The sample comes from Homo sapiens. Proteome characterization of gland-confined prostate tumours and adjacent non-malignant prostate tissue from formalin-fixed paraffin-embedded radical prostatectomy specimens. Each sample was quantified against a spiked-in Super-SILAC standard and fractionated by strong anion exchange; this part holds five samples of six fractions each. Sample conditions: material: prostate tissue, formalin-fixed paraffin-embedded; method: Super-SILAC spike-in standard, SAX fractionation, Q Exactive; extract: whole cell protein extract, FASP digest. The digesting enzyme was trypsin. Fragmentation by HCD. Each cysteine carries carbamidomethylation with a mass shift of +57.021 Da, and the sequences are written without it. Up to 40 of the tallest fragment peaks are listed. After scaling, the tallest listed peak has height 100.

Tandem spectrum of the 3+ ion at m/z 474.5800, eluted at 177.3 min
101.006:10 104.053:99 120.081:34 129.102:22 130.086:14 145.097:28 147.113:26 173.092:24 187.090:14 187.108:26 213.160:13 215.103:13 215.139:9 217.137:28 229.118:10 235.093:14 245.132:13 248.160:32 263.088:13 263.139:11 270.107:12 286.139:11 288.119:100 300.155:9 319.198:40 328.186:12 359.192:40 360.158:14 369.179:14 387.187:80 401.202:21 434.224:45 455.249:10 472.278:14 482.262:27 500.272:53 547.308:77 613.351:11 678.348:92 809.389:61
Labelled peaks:
147.113 → y1 +K
248.160 → y2 +T
319.198 → y3 +A
434.224 → y4 +D
547.308 → y5 +L
678.348 → y6 +M
809.389 → y7 +M
173.092 → b2 +TA
288.119 → b3 +D
387.187 → b4 +V
500.272 → b5 +I
613.351 → b6 +I
129.102 → y1-H2O
130.086 → y1-NH3
270.107 → b3-H2O
369.179 → b4-H2O
482.262 → b5-H2O
145.097 → a2
359.192 → a4
472.278 → a5
187.108 → internal-DV-CO
213.160 → internal-VI
215.103 → internal-DV
217.137 → internal-IM-CO
229.118 → internal-LD
235.093 → internal-MM-CO
245.132 → internal-IM
263.088 → internal-MM
286.139 → internal-ADV
300.155 → internal-LDA
328.186 → internal-DVI
360.158 → internal-MLD
401.202 → internal-LDAT
104.053 → imm M
Peptide call: TADVIIMMLDATK [strong, 90%]
Formula: C61H108N14O20S2 | Theoretical neutral mass: 1420.7306 Da | Precursor error: -8.7 ppm | Share of listed intensity explained: 93% | Cleavages seen: 11 of 12 | Protein match: Developmentally-regulated GTP-binding protein 2 (DRG2, P55039) | Position in protein: 139-151 | Observed mass: 1420.718 Da | Residues the ladder does not order: T1-A2